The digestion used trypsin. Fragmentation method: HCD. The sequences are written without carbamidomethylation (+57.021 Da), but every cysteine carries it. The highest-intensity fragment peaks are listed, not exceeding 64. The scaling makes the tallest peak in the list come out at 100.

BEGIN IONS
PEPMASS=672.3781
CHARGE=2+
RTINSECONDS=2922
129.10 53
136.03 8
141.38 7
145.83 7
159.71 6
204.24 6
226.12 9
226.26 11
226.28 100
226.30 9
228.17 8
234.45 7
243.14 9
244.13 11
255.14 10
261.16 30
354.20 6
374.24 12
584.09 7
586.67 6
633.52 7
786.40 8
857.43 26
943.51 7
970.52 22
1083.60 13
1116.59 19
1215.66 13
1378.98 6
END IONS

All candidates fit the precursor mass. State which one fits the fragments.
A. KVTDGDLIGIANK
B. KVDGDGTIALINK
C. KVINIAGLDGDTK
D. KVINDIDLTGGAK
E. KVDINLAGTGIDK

B fits best. How many b and y ions match? 5 for A, 9 for B, 3 for C, 3 for D and 3 for E.

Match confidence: 99%
Explained peaks: 261.16 y2 | 374.24 y3 | 1116.59 y11 | 1215.66 y12 | 228.17 b2 | 786.40 b8 | 857.43 b9 | 970.52 b10 | 1083.60 b11 | 129.10 y1-H2O | 243.14 y2-H2O | 244.13 y2-NH3